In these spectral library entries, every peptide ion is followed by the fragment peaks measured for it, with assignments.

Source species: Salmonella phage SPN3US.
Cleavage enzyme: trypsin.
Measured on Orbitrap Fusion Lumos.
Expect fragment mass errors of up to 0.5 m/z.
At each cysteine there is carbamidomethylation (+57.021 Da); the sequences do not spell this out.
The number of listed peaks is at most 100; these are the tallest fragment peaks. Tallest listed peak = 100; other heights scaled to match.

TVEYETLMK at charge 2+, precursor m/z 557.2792
101.16 (3.2)
110.19 (3.3)
128.26 (6.3)
129.18 (14.9) "y1-H2O"
130.14 (5.1)
136.09 (2.5) "Y immonium"
147.17 (7.2) "y1"
155.09 (3.4)
157.11 (3.2)
169.23 (2.8)
173.18 (100.0) "a2"
174.14 (2.7)
175.15 (3.7)
183.14 (6.3) "b2-H2O"
185.17 (6.4)
199.13 (2.4)
200.14 (4.2)
201.15 (42.7) "b2"
202.13 (2.5)
203.16 (2.4)
213.19 (5.4)
215.21 (2.4)
217.14 (3.2)
225.13 (2.7)
226.24 (2.4)
227.19 (2.6)
229.15 (8.2)
231.19 (2.2)
244.12 (2.7)
245.19 (2.6)
247.15 (2.5)
266.14 (2.7)
270.19 (5.9)
271.27 (2.8)
275.18 (2.9)
278.21 (7.0) "y2"
284.16 (3.6)
293.27 (2.6)
302.21 (2.2)
312.21 (3.5) "b3-H2O"
313.22 (2.4)
314.29 (6.4)
326.30 (3.1)
330.18 (3.6) "b3"
340.27 (3.0)
344.24 (3.0)
345.25 (2.2)
366.21 (2.4)
376.20 (2.4)
379.33 (2.4)
383.39 (2.4)
387.20 (2.2)
389.33 (2.4)
391.31 (6.0) "y3"
394.20 (2.5)
401.32 (2.6)
411.25 (2.2)
422.21 (3.0)
429.42 (2.3)
443.66 (6.4)
468.26 (2.2)
473.29 (2.8)
487.23 (4.1)
492.34 (9.9) "y4"
493.29 (6.3)
499.43 (2.5)
505.29 (6.5)
507.28 (3.5)
512.41 (3.9)
520.52 (3.3)
523.20 (3.5)
529.28 (14.0)
530.00 (2.2)
533.31 (7.0)
539.33 (5.1)
540.32 (2.6)
548.49 (6.6)
578.85 (3.8)
581.40 (2.5)
600.27 (2.8)
608.39 (2.3)
613.37 (6.2)
614.35 (6.3)
618.31 (5.4)
621.39 (6.8) "y5"
636.34 (4.7)
712.40 (3.6)
713.39 (4.7)
721.10 (5.0)
735.77 (2.3)
745.45 (2.9)
749.39 (5.3)
784.42 (14.3) "y6"
786.40 (3.6)
886.51 (2.3)
895.48 (7.5) "y7-H2O"
913.41 (41.1) "y7"
914.43 (5.0) "y7 13C"
1012.47 (2.5) "y8"
1057.56 (10.1)
Match probability: 99%

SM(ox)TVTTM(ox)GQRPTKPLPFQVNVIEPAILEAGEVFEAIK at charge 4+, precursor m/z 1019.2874
130.12 (17.9) "y1-NH3"
136.19 (15.8)
141.13 (21.4)
147.20 (27.0) "y1"
154.10 (12.5)
157.13 (10.7)
169.09 (60.9)
186.18 (10.8)
187.14 (10.0)
199.19 (12.3)
201.11 (9.6)
214.21 (12.0)
227.22 (14.8)
235.13 (28.5) "b2"
243.16 (32.8) "y2-NH3"
254.12 (12.0)
260.16 (14.8) "y2"
282.18 (44.0)
314.18 (11.0) "y3-NH3"
318.26 (13.0)
331.21 (17.4) "y3"
336.26 (12.9)
348.20 (11.8)
365.24 (14.3)
367.35 (10.6)
369.10 (12.0)
373.27 (16.0)
393.27 (11.6)
395.18 (12.9)
397.19 (9.9)
411.14 (9.6)
417.23 (20.3)
435.20 (10.5) "b4"
442.27 (11.9) "y4-H2O"
460.27 (28.2) "y4"
461.29 (10.8) "y4 13C"
472.27 (12.4)
512.21 (13.0)
524.36 (20.3)
576.26 (9.9)
607.35 (27.8) "y5"
608.41 (10.5) "y5 13C"
633.20 (9.9)
679.04 (14.2)
685.54 (10.5)
705.56 (12.3)
706.41 (24.3) "y6"
707.48 (11.4) "y6 13C"
711.81 (27.4)
738.13 (10.7)
740.51 (10.4)
744.11 (57.1) "y14 2+"
749.90 (45.3) "b20 3+"
761.85 (11.5)
767.70 (11.5)
777.32 (15.1)
782.92 (51.9) "b21 3+"
798.78 (11.9)
799.61 (11.0)
815.37 (10.5)
821.02 (9.5)
835.43 (22.0) "y7"
836.33 (10.7) "y7 13C"
857.58 (9.6)
863.67 (26.0)
875.32 (9.6)
890.56 (11.2)
892.50 (100.0) "y8"
893.50 (36.0) "y8 13C"
894.61 (9.4)
895.56 (10.6)
900.42 (10.2)
906.68 (12.3)
907.58 (11.6)
947.42 (18.0)
956.66 (28.4)
957.66 (11.3)
963.50 (65.7) "y9"
964.55 (33.0) "y9 13C"
1007.26 (16.4)
1008.23 (12.7)
1066.78 (15.2)
1067.86 (14.0)
1077.41 (9.7)
1092.47 (66.1) "y10"
1093.39 (34.7) "y10 13C"
1094.40 (12.1)
1124.12 (32.9) "b20 2+"
1125.15 (15.1)
1141.96 (12.2)
1173.62 (14.8) "b21 2+"
1174.34 (12.6)
1205.56 (23.5) "y11 or b11-NH3"
1206.50 (25.0)
1230.22 (15.1) "b22 2+"
1262.90 (11.1)
1294.87 (18.8) "b23 2+"
1295.70 (12.6)
1486.72 (19.8) "y14"
1487.73 (11.9) "y14 13C"
Match probability: 99%

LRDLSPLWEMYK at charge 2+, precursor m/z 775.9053
104.12 (24.6) "M immonium"
110.13 (46.2)
120.22 (24.5)
129.15 (77.1) "y1-H2O"
130.15 (75.8)
131.18 (15.6)
136.13 (100.0) "Y immonium"
147.11 (87.9) "y1"
148.16 (12.9)
159.01 (78.0) "W immonium"
160.02 (15.3)
171.06 (13.3)
175.16 (24.7)
183.12 (22.9)
185.25 (19.8)
186.21 (13.8)
187.17 (19.8)
197.19 (13.0)
199.20 (40.6)
200.22 (14.4)
201.18 (16.6)
211.21 (22.0)
213.24 (14.7)
227.21 (38.4)
228.23 (13.8)
229.22 (13.0)
233.32 (13.4)
235.17 (13.6)
242.17 (27.4) "a2"
243.17 (15.9)
245.15 (12.9)
253.18 (26.2) "b2-NH3"
254.24 (13.7)
261.21 (16.4)
267.07 (23.1)
270.18 (20.9) "b2"
272.17 (14.8)
283.29 (14.8)
288.28 (30.4)
292.25 (21.1) "y2-H2O"
296.22 (24.7)
299.32 (15.8)
310.20 (99.3) "y2"
311.24 (30.3)
316.20 (27.9)
332.35 (16.1)
333.31 (14.7)
341.37 (15.5)
342.21 (17.8)
345.26 (22.5)
359.25 (13.0)
385.24 (24.0) "b3"
397.33 (14.7)
398.37 (13.9)
441.30 (47.9) "y3"
442.30 (33.9)
443.26 (15.4)
460.04 (15.1)
477.51 (15.6)
491.44 (43.8) "b8 2+"
498.31 (18.4) "b4"
521.33 (13.3)
526.24 (18.2)
527.33 (13.8)
547.28 (15.1)
552.37 (13.7)
554.17 (12.9)
556.31 (26.8)
570.30 (26.3) "y4"
585.40 (36.7) "b5"
586.31 (23.9)
613.33 (15.1)
732.72 (13.0)
756.43 (14.8) "y5"
757.38 (21.8)
758.46 (20.6)
759.30 (15.5)
767.48 (47.4)
768.51 (16.1)
795.49 (84.5) "b7"
796.48 (59.6)
883.55 (13.0)
953.61 (14.0) "a8"
954.49 (20.6)
966.46 (14.4) "y7"
967.55 (17.4)
980.54 (12.9)
981.54 (32.4) "b8"
982.58 (46.0)
987.52 (22.2)
988.56 (22.7)
1082.58 (22.2) "a9"
1083.59 (40.3)
1093.62 (15.6) "b9-NH3"
1110.57 (38.4) "b9"
1111.61 (86.5)
1214.57 (27.7)
1241.55 (14.8)
1242.61 (47.5)
1377.68 (13.0)
Match probability: 99%

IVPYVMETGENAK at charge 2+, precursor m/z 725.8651
129.18 (8.7) "y1-H2O"
130.22 (3.6)
136.15 (7.8) "Y immonium"
143.20 (2.6)
147.11 (7.8) "y1"
171.23 (2.8)
173.20 (4.5)
175.12 (5.6)
185.21 (47.8) "a2"
186.16 (3.0)
201.22 (4.6)
203.10 (2.9)
213.20 (16.4) "b2"
215.26 (4.0)
218.16 (6.6) "y2"
233.17 (86.4)
234.27 (3.4)
235.23 (5.4)
244.16 (4.2)
258.27 (2.7)
261.11 (100.0)
262.09 (4.7)
263.23 (4.2)
272.20 (6.4)
284.23 (2.7)
287.25 (2.6)
288.23 (7.0)
315.21 (5.0) "y3-NH3"
332.23 (15.5) "y3"
344.19 (2.6)
358.19 (3.8)
359.46 (3.0)
360.19 (48.8)
361.24 (3.0)
362.22 (2.8)
371.27 (4.4)
385.23 (2.7)
399.25 (2.9)
402.24 (2.8)
415.27 (2.9)
417.29 (2.8)
442.39 (2.6)
443.28 (2.9) "y4-H2O"
445.31 (2.9) "a4"
455.18 (3.3) "b4-H2O"
456.34 (3.6)
457.29 (2.5)
461.26 (5.3) "y4"
463.36 (4.8)
473.31 (5.2) "b4"
491.25 (7.6)
515.26 (2.6)
518.30 (20.7) "y5"
521.35 (3.3)
529.32 (4.1)
546.44 (3.0)
548.23 (3.1)
555.38 (2.9)
572.38 (2.9) "b5"
584.18 (4.6)
592.23 (3.9)
601.32 (3.5) "y6-H2O"
602.38 (5.0)
610.63 (4.3)
611.39 (2.6)
615.46 (6.6)
616.46 (3.5)
619.29 (28.6) "y6"
619.92 (55.3) "y11 2+"
621.19 (2.6)
693.76 (5.8)
703.32 (3.1) "b6"
708.40 (4.1)
716.24 (2.6)
717.02 (7.6)
721.36 (3.9)
730.40 (9.0) "y7-H2O"
731.32 (3.0)
733.36 (3.9)
748.33 (32.9) "y7"
749.38 (3.4) "y7 13C"
787.50 (11.7)
788.48 (7.1)
789.51 (3.1)
805.42 (3.0)
861.30 (3.5)
862.32 (2.6)
879.40 (77.9) "y8"
880.41 (7.6) "y8 13C"
957.52 (3.6)
958.51 (4.0)
960.47 (3.6) "y9-H2O"
961.38 (3.0)
968.51 (3.7)
978.47 (74.0) "y9"
979.64 (7.1) "y9 13C"
1081.55 (3.4)
1141.54 (25.4) "y10"
1238.56 (20.6) "y11"
1239.56 (2.8) "y11 13C"
Match probability: 99%

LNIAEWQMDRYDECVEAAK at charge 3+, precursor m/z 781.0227
110.09 (13.0)
120.18 (13.9)
128.18 (57.3)
129.14 (48.3)
130.12 (17.1)
136.09 (85.6) "Y immonium"
147.19 (28.8) "y1"
159.17 (15.1) "W immonium"
175.19 (48.8)
183.22 (39.8)
185.26 (16.3)
187.21 (20.2)
195.32 (12.0)
197.19 (18.2)
200.25 (39.4) "a2 or y2-H2O"
201.18 (11.6)
211.28 (31.1)
215.21 (14.2)
218.18 (23.1) "y2"
223.19 (24.0)
228.17 (96.4) "b2"
229.15 (14.1)
233.12 (15.4)
235.11 (15.0)
241.20 (49.5)
242.19 (25.0)
249.11 (14.6)
251.22 (31.7)
269.27 (18.0)
272.26 (100.0)
273.29 (33.9)
276.22 (15.9)
277.14 (13.1)
279.28 (12.2)
289.25 (23.5) "y3"
294.17 (12.6)
299.23 (13.8)
303.27 (64.4)
304.31 (19.4)
314.19 (13.8)
332.25 (13.5)
339.29 (61.2) "y6 2+"
340.26 (26.4)
341.21 (16.7)
347.25 (16.8)
365.29 (12.1)
371.24 (12.0)
383.28 (12.4)
418.29 (29.7) "y4"
419.35 (12.6)
424.29 (11.9)
427.48 (11.6)
453.33 (12.6)
461.25 (25.1)
480.32 (17.4)
484.45 (13.3)
498.38 (13.1)
528.42 (12.1)
531.35 (15.6)
532.40 (11.6)
599.32 (12.2)
607.30 (11.7)
624.39 (29.7)
625.36 (12.7)
644.43 (12.1)
645.44 (13.8)
646.47 (17.3)
674.42 (12.1)
681.22 (13.5)
691.35 (21.1)
715.42 (20.6)
716.48 (17.2)
725.38 (32.8)
726.38 (14.8)
748.88 (18.2)
750.39 (14.3)
751.42 (14.9)
769.40 (13.4)
771.69 (19.3)
808.14 (11.6) "y13 2+"
831.55 (15.3)
833.43 (13.1)
837.31 (20.1)
847.57 (14.7)
853.40 (27.2)
854.42 (21.7)
900.88 (21.5) "y14 2+"
940.47 (57.9)
941.51 (12.7)
950.48 (12.4)
965.54 (20.2) "y15 2+"
988.53 (11.9)
1000.96 (28.6) "y16 2+"
1057.34 (17.0)
1063.48 (13.6)
1103.53 (29.4)
1108.60 (20.8)
1109.56 (34.4)
1178.54 (12.1)
1292.59 (22.2)
Match probability: 99%